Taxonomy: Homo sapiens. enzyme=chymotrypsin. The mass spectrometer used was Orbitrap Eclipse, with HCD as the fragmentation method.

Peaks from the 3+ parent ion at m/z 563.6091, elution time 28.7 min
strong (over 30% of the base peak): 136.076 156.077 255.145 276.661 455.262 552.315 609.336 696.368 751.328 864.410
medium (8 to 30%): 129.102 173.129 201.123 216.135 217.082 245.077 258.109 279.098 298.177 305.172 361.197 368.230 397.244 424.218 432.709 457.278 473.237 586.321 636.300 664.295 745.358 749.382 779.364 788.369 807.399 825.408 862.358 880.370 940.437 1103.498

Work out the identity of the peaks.
156.08 → y1 +H
255.15 → y2 +V
368.23 → y3 +I
455.26 → y4 +S
552.32 → y5 +P
276.66 → y5 2+
609.34 → y6 +G
305.17 → y6 2+
696.37 → y7 +S
825.41 → y8 +E
940.44 → y9 +D
1103.50 → y10 +Y
788.37 → y14 2+
201.12 → b2 +IS
457.28 → b4 +KQ
586.32 → b5 +E
749.38 → b6 +Y
864.41 → b7 +D
432.71 → b7 2+
807.40 → y8-H2O
779.36 → y14-H2O 2+
173.13 → a2
216.14 → int(SK)
217.08 → int(ES)
245.08 → int(DE)
258.11 → int(QE)
279.10 → int(YD)
298.18 → int(PSI)
397.24 → int(PSIV)
473.24 → int(SKQE)
136.08 → imm. Y

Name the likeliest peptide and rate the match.
ISKQEYDESGPSIVH (confident)